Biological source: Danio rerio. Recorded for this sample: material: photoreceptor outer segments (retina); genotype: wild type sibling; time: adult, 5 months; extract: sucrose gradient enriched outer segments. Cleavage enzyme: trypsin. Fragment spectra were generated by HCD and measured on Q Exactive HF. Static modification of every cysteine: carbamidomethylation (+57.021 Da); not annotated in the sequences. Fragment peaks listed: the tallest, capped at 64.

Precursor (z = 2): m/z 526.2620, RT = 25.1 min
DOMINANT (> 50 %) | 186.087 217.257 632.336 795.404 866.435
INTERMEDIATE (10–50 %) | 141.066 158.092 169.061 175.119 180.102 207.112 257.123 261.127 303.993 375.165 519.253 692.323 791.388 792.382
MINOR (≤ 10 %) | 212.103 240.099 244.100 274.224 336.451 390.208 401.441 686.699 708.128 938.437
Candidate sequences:
#1 ANAYLEQSR (confidence 0.99)
Modified residues: none
Precursor error: +0.0 ppm
Share of listed intensity explained: 53%
Bond coverage: 6 of 8
Protein: Antifreeze protein type IV (afp4, Q4L216)
Position in protein: 57-65
Taxon: Danio rerio
Stretches of unproven order: A1-N2, Q7-S8
Fragment annotation: a2 158.09; b2-NH3 169.06; y1 175.12; b2 186.09; b3-NH3 240.10; b3 257.12; y3 390.21; y4 519.25; y5 632.34; y6 795.40; y7 866.44